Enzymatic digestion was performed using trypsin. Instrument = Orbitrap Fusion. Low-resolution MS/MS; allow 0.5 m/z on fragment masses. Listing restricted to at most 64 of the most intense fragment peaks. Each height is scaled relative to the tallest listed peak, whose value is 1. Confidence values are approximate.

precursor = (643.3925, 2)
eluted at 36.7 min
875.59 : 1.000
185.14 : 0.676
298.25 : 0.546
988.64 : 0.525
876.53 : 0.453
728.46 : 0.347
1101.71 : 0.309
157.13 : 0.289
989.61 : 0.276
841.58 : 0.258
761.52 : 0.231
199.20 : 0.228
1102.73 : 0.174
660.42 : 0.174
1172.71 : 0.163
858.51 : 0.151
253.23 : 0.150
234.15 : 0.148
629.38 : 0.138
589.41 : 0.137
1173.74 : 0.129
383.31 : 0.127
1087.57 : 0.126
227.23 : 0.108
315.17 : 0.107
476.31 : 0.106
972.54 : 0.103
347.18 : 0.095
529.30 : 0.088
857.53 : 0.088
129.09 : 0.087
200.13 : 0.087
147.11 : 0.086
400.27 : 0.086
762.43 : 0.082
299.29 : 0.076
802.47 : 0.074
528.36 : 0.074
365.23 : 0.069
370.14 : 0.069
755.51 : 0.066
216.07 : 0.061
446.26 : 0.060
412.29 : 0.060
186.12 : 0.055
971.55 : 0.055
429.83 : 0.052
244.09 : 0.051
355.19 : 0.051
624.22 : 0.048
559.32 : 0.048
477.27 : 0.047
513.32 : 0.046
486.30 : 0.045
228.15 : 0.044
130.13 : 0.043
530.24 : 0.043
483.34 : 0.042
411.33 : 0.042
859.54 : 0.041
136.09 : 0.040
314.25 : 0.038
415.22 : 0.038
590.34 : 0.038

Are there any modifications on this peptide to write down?
No, nothing to report.

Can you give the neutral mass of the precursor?
First m/z − 1.00728, then × 2: 1284.770 Da.

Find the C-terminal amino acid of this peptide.
K (lysine).

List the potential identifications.
IALINTALEISK (99%)

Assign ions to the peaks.
147.11 -> y1, 234.15 -> y2, 347.18 -> y3, 476.31 -> y4, 589.41 -> y5, 660.42 -> y6, 761.52 -> y7, 875.59 -> y8, 988.64 -> y9, 1101.71 -> y10, 1172.71 -> y11, 185.14 -> b2, 298.25 -> b3, 411.33 -> b4, 129.09 -> y1-H2O, 857.53 -> y8-H2O, 858.51 -> y8-NH3, 971.55 -> y9-NH3, 157.13 -> a2, 383.31 -> a4, 590.34 -> y5 iso1, 762.43 -> y7 iso1, 859.54 -> y8-NH3 iso1, 876.53 -> y8 iso1, 989.61 -> y9 iso1, 1102.73 -> y10 iso1, 1173.74 -> y11 iso1

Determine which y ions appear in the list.
y1, y2, y3, y4, y5, y6, y7, y8, y9, y10 and y11.

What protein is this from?
Thermosome (Nmar_1792, A9A3Y8), residues 243 to 254.

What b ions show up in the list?
b2, b3 and b4.

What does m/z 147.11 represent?
The ion y1 accounts for m/z 147.11: the last residue (K), charge 1+.